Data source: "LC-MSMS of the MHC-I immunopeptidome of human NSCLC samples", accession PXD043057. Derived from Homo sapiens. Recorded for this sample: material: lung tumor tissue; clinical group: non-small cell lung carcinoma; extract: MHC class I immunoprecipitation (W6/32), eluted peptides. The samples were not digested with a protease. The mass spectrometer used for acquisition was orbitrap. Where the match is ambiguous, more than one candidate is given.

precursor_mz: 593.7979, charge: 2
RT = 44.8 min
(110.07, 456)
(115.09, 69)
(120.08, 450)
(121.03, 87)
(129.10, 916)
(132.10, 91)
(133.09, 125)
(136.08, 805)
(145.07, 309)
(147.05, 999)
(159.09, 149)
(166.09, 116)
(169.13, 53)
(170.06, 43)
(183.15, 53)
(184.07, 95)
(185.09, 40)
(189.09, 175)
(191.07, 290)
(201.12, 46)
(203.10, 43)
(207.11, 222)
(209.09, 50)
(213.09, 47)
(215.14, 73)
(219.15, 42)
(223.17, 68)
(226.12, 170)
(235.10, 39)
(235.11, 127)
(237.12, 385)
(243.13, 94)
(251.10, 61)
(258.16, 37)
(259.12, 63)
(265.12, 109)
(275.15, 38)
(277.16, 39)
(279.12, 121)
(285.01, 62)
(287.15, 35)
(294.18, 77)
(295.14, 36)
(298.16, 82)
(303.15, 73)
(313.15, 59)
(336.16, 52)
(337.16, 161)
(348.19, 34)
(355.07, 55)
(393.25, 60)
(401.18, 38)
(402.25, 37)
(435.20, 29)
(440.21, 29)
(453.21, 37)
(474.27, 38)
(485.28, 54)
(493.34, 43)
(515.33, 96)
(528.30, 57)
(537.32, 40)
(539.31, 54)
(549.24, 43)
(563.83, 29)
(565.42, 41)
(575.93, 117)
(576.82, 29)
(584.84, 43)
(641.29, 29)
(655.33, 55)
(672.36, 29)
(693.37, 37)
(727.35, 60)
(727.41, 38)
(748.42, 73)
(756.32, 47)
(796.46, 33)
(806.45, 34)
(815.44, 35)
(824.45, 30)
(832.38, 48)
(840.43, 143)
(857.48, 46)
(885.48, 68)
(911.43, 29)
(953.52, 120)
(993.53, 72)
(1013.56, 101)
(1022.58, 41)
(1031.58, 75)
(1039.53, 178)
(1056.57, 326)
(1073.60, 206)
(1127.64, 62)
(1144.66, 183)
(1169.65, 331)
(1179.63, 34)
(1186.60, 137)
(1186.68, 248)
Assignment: KWVDYSNKF
ID confidence: fair
Other possibilities: none
Neutral mass: 1185.581 Da
Fragment ions: imm Y 136.08, imm F 120.08, imm W 159.09, y1 166.09, b2-NH3 298.16, y2 294.18, y6-NH3 756.32, y2-NH3 277.16, y5-NH3 641.29